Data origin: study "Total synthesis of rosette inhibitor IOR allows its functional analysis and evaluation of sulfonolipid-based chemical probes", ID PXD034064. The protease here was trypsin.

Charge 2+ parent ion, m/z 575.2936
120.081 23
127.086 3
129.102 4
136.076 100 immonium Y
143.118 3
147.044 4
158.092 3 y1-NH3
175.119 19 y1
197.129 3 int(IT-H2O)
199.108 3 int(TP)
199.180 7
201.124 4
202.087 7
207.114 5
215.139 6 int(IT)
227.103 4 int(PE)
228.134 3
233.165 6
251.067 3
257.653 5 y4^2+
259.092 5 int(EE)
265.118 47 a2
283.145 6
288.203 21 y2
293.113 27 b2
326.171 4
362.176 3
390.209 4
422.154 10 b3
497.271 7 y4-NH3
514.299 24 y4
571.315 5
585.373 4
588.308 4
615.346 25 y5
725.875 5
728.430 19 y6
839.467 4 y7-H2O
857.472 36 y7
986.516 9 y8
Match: YEEITPEIR [99%]
Elemental formula: C51H80N12O18
Mass error: +1.1 ppm
Backbone bonds with an ion: 7 of 8
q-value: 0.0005
Taxon: Echinicola pacifica
Residues whose order the peaks leave open: P6-E7